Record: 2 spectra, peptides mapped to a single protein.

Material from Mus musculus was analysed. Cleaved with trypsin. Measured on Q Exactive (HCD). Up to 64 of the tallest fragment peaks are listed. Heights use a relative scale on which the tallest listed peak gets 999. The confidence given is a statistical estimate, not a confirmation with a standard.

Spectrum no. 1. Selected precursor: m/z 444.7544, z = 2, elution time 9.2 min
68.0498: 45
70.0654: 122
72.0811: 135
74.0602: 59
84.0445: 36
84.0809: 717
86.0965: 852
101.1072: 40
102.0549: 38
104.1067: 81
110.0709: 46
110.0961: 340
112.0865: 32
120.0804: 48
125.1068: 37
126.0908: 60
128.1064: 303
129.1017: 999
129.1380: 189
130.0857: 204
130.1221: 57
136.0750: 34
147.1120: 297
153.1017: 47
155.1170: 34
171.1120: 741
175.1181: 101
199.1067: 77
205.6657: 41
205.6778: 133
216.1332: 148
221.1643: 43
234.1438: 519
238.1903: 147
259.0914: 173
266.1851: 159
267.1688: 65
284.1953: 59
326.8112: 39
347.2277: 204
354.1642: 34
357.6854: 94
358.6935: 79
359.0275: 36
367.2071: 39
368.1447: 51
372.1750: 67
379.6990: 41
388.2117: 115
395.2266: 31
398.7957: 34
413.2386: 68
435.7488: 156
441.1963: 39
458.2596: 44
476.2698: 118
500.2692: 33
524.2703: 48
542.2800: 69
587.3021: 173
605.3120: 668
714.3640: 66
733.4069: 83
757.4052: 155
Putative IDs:
#1 (+42.01)-LKEEISK	highly likely
Identified fragments:
- immonium E-H2O, 84.0445
- immonium K-NH3, 84.0809
- immonium L/I, 86.0965
- immonium K, 101.1072
- immonium E, 102.0549
- a1, 128.1064
- y1-H2O, 129.1017
- y1-NH3, 130.0857
- y1, 147.1120
- y2-H2O, 216.1332
- y2, 234.1438
- int(EE), 259.0914
- b2-H2O, 266.1851
- b2-NH3, 267.1688
- b2, 284.1953
- y3, 347.2277
- int(EEI-H2O), 354.1642
- y6-NH3^2, 358.6935
- y6^2, 367.2071
- int(EEI), 372.1750
- b3-H2O, 395.2266
- b3, 413.2386
- p-H2O^2, 435.7488
- y4-H2O, 458.2596
- y4, 476.2698
- int(KEEI), 500.2692
- b4-H2O, 524.2703
- b4, 542.2800
- y5-H2O, 587.3021
- y5, 605.3120
- y6, 733.4069

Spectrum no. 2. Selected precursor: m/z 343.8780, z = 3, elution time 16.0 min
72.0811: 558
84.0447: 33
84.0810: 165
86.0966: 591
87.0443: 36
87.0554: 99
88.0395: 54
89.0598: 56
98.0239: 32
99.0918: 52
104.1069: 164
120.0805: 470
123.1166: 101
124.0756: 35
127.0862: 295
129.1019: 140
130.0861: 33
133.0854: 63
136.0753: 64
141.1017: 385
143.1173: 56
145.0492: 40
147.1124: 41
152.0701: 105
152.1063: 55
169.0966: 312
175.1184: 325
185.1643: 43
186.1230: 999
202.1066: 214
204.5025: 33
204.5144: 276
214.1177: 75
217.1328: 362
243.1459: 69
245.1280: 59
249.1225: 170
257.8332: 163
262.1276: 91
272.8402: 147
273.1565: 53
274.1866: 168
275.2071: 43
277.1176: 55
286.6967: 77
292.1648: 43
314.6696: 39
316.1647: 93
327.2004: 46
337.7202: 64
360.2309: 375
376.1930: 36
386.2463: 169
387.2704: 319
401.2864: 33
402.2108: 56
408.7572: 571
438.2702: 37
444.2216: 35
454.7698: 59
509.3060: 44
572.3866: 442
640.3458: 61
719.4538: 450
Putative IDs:
#1 NVPFK(+57.02)IVR	highly likely
Identified fragments:
- immonium V, 72.0811
- immonium L/I, 86.0966
- a1, 87.0554
- immonium F, 120.0805
- y1, 175.1184
- a2, 186.1230
- b2, 214.1177
- int(PF-CO), 217.1328
- int(PF), 245.1280
- y6^3, 272.8402
- y2, 274.1866
- y4^2, 286.6967
- y5^2, 360.2309
- y3, 387.2704
- y6^2, 408.7572
- y4, 572.3866
- y5, 719.4538

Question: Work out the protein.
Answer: Stress-70 protein, mitochondrial (Hspa9, P38647).

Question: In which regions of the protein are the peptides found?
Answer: NVPFKIVR (139-146), LKEEISK (611-617).

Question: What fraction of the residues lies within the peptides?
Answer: Sequence coverage is 2% (15 of 679 residues).